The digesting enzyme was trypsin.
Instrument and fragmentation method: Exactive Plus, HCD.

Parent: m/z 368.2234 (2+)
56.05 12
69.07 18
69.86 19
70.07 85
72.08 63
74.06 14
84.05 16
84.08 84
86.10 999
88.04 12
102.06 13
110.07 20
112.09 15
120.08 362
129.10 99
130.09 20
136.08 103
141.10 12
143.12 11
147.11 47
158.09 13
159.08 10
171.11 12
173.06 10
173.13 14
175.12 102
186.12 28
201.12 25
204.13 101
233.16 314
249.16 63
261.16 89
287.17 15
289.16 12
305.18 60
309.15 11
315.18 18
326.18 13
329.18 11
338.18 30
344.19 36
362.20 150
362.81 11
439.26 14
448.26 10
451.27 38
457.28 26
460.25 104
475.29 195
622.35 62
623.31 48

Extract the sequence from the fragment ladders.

Since the precursor at m/z 368.2234 has charge 2+, its neutral mass is 734.432 Da.

Reading from the C-terminal end, the y series starts at water plus a proton (19.018):
y1 147.11: +128.09 = K
y2 204.13: +57.02 = G
y3 305.18: +101.05 = T
y4 362.20: +57.02 = G
y5 475.29: +113.09 = L/I
y6 622.35: +147.06 = F
The whole peptide (MH+) lies 113.09 above the last y ion, matching L/I

The match is LFIGTGK (calculated mass 734.433 Da). The ladders do not distinguish L from I.

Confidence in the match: secure
Peaks accounted for:
147.11  y1 +K
204.13  y2 +G
305.18  y3 +T
362.20  y4 +G
475.29  y5 +I
622.35  y6 +F
261.16  b2 +LF
129.10  y1-H2O
130.09  y1-NH3
186.12  y2-H2O
287.17  y3-H2O
344.19  y4-H2O
457.28  y5-H2O
233.16  a2
143.12  internal IG-CO
159.08  internal GT
171.11  internal IG
329.18  internal IGTG
74.06  immonium T
84.08  immonium K-NH3
86.10  immonium L/I
120.08  immonium F